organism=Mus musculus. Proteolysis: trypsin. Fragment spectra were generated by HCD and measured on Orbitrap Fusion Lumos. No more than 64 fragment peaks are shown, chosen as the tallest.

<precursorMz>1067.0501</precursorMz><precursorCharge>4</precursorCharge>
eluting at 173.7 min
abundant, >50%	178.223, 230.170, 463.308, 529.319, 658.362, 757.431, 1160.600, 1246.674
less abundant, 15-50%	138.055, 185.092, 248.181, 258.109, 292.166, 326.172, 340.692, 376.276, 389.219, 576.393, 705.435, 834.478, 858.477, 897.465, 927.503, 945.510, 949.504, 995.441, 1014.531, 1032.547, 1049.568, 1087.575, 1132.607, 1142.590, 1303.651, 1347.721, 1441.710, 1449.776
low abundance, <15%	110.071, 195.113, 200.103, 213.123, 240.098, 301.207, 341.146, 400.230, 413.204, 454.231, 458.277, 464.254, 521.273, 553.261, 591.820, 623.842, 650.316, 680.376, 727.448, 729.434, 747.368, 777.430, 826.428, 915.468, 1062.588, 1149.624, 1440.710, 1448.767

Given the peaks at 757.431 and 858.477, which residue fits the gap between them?
Measured gap 101.046 versus residue mass 101.048: a match to threonine (T).

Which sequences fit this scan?
#1 (+229.16)-ALDEVTSSQPPPPPPPPPPTQEAQETTPSLDEELSK(+229.16) [near certain, 99%]

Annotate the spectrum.
376.276 [y1], 463.308 [y2], 576.393 [y3], 705.435 [y4], 834.478 [y5], 949.504 [y6], 1062.588 [y7], 1149.624 [y8], 1246.674 [y9], 623.842 [y9++], 1347.721 [y10], 1448.767 [y11], 301.207 [b1], 529.319 [b3], 658.362 [b4], 757.431 [b5], 858.477 [b6], 945.510 [b7], 1032.547 [b8], 1160.600 [b9], 927.503 [b7-H2O], 1014.531 [b8-H2O], 1142.590 [b9-H2O], 729.434 [a5], 1132.607 [a9], 185.092 [internal PS], 195.113 [internal PP], 200.103 [internal AQ], 240.098 [internal QE-H2O], 258.109 [internal QE], 292.166 [internal PPP], 389.219 [internal PPPP], 413.204 [internal PSLD], 521.273 [internal PPPTQ], 553.261 [internal PPTQE], 650.316 [internal PPPTQE], 230.170 [cleaved tag], 1449.776 [y11 isotope]